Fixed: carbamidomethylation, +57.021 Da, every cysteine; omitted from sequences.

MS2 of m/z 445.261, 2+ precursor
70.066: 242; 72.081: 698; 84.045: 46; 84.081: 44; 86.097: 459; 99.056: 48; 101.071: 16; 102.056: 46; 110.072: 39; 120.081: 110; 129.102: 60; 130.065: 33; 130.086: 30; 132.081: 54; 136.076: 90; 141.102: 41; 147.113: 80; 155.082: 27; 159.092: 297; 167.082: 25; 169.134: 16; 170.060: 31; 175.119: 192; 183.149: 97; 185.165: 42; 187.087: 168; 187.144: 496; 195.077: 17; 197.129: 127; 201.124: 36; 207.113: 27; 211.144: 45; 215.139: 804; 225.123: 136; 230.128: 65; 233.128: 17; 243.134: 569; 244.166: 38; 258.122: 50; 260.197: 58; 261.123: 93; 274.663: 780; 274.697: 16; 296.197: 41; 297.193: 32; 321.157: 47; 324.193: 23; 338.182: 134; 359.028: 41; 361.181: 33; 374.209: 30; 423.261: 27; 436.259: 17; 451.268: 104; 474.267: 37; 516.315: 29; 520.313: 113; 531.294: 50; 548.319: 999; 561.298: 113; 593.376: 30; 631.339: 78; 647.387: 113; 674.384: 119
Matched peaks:
70.07: Imm-P
72.08: Imm-V
84.05: Imm-E-H2O
86.10: Imm-L/I
102.06: a1
136.08: Imm-Y
169.13: VP-CO internal
175.12: y1
183.15: PI-CO internal
197.13: VP internal
211.14: PI internal
215.14: a2
225.12: b2-H2O
243.13: b2
274.66: y4^2+
321.16: y2-NH3
338.18: y2
374.21: PIY internal
436.26: precursor-H2O^2+
451.27: y3
531.29: y4-NH3
548.32: y4
647.39: y5
Candidate: ELVPIYR (confident)
Chemical formula: C42H68N10O11 | Explained intensity: 68% | Bonds covered: 5 of 6 | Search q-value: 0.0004 | Protein: Pyridoxal kinase (PSYICH_LOCUS14788, A0A9P0GHY6) | Position in protein: 12-18 | Species: Psylliodes chrysocephalus | Precursor neutral mass: 888.507 Da | Residues whose order the peaks leave open: E1-L2

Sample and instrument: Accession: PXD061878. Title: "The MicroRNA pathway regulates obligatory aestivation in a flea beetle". The sample was sourced from Psylliodes chrysocephalus. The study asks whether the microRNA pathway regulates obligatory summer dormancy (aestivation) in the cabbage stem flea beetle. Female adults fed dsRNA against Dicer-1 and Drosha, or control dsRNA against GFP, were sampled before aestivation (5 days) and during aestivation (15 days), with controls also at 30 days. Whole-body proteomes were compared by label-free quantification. Sample details: material: whole body, adult females (pool of 4). The digest was prepared with trypsin. MS2 spectra: HCD, acquired on Q Exactive.